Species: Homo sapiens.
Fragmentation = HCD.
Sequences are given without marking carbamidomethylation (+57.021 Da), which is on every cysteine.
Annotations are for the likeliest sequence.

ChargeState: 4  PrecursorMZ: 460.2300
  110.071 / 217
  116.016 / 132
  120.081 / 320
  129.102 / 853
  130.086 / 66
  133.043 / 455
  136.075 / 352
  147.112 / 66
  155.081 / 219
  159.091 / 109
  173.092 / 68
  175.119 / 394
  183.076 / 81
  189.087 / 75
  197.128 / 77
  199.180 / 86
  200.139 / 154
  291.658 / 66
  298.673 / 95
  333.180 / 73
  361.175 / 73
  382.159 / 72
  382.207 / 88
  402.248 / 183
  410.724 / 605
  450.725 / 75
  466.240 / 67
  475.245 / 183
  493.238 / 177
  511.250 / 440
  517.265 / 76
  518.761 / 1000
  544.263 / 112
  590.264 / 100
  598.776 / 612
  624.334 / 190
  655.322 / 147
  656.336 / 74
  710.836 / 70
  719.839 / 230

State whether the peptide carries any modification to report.
No modification to report.

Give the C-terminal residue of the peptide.
Arginine (R)

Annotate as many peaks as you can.
120.081 imm F; 133.043 imm C(cam); 173.092 a2; 175.119 y1; 183.076 b2-18; 200.139 int AK; 382.207 b4-18; 402.248 y3; 410.724 y6^2; 466.240 y7-18^2; 475.245 y7^2; 511.250 b5-18; 518.761 y8^2; 590.264 y9-17^2; 598.776 y9^2; 624.334 b6-18; 655.322 y10^2; 710.836 y11-18^2; 719.839 y11^2

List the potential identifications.
EAAKEICSEFRDQVR, probability 0.90

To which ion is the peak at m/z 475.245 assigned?
Peak at m/z 475.245, assigned y7^2: the last 7 residues (EFRDQVR), charge 2+.